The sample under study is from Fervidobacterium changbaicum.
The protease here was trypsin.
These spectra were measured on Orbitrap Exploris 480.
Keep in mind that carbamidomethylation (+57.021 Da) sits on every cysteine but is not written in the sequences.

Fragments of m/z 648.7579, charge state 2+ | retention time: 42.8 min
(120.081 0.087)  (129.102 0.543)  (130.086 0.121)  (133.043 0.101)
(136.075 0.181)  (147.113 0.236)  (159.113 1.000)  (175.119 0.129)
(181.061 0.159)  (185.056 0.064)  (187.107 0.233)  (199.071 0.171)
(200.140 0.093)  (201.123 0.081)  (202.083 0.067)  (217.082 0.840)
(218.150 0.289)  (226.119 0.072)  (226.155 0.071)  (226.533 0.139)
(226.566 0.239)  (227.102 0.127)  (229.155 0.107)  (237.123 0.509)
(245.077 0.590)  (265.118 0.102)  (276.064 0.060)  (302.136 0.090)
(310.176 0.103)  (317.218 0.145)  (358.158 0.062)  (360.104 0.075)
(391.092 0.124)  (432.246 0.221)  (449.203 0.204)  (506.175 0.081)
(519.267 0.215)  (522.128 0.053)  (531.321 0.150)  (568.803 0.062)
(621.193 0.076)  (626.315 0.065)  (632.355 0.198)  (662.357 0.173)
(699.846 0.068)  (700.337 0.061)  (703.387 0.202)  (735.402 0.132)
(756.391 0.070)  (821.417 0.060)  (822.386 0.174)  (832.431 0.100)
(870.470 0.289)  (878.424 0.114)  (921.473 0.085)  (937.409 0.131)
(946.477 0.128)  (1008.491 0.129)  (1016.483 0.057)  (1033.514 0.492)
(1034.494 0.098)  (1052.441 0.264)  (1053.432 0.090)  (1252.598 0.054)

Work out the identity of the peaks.
147.113 [y1 +K]; 218.150 [y2 +A]; 317.218 [y3 +V]; 432.246 [y4 +D]; 531.321 [y5 +V]; 662.357 [y6 +M]; 822.386 [y7 +C]; 937.409 [y8 +D]; 1052.441 [y9 +D]; 245.077 [b2 +DE]; 360.104 [b3 +D]; 129.102 [y1-H2O]; 130.086 [y1-NH3]; 200.140 [y2-H2O]; 201.123 [y2-NH3]; 217.082 [a2]; 391.092 [internal DDC]; 506.175 [internal DCMV]; 133.043 [immonium C(cam)]

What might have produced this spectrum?
DEDDCMVDVAK
Probability: 0.99